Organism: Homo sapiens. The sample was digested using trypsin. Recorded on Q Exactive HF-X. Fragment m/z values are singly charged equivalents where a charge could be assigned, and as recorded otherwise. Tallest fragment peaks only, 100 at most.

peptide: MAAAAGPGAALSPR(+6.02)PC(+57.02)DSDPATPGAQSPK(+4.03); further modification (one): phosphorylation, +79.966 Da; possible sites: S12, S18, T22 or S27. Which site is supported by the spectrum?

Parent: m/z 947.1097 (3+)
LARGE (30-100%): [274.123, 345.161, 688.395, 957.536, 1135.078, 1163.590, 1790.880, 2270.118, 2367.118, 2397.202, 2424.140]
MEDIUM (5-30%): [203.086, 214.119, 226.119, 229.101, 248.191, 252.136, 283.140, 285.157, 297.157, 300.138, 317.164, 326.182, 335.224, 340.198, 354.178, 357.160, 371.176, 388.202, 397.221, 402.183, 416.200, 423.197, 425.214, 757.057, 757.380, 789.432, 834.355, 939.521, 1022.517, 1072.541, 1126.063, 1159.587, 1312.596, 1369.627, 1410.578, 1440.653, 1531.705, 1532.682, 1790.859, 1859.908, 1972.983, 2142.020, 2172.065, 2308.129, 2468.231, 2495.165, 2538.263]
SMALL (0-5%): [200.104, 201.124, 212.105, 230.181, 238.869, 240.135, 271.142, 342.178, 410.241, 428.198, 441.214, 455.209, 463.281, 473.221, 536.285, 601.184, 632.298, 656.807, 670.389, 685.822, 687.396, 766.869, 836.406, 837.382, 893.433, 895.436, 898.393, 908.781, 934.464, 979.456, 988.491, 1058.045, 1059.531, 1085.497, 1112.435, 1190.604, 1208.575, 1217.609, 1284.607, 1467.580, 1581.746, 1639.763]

For y12 at 1159.587, y15 at 1531.705 and y17 at 1790.880, S12 gives a match and placement on S18 gives none. Compatible with y10 at 957.536, y12 at 1159.587 and y17 at 1790.880: S12. Not compatible: T22. There is a fit between y7 at 688.395, y10 at 957.536 and y17 at 1790.880 and S12, and none between y7 at 688.395, y10 at 957.536 and y17 at 1790.880 and S27. Modification site S12, peptide MAAAAGPGAALS(+79.97)PR(+6.02)PC(+57.02)DSDPATPGAQSPK(+4.03).

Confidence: almost certain
Peak assignments: {"200.104": "AQ internal", "203.086": "b2", "212.105": "GPG internal", "214.119": "AAA internal", "226.119": "AGP internal", "230.181": "y2-H2O", "248.191": "y2", "271.142": "AAAG internal", "274.123": "b3", "283.140": "AGPG internal", "285.157": "AAAA internal", "297.157": "AAGP internal", "317.164": "a4", "335.224": "y3", "345.161": "b4", "354.178": "PGAQ internal", "388.202": "a5", "410.241": "PGAAL internal", "416.200": "b5", "441.214": "PGAQS internal", "455.209": "b6-H2O", "463.281": "y4", "473.221": "b6", "632.298": "PR(+6.02)PC(+57.02)D internal", "670.389": "y7-H2O", "688.395": "y7", "939.521": "y10-H2O", "957.536": "y10", "979.456": "y18^2+", "1022.517": "y20-H3PO4^2+", "1058.045": "y21-H3PO4^2+", "1135.078": "y23-H3PO4^2+", "1159.587": "y12", "1163.590": "y24-H3PO4^2+", "1531.705": "y15", "1790.880": "y17", "1859.908": "y18-H3PO4", "1972.983": "y19-H3PO4", "2142.020": "y20", "2172.065": "y22-H3PO4", "2367.118": "y23", "2397.202": "y25-H3PO4", "2424.140": "y24", "2468.231": "y26-H3PO4", "2495.165": "y25"}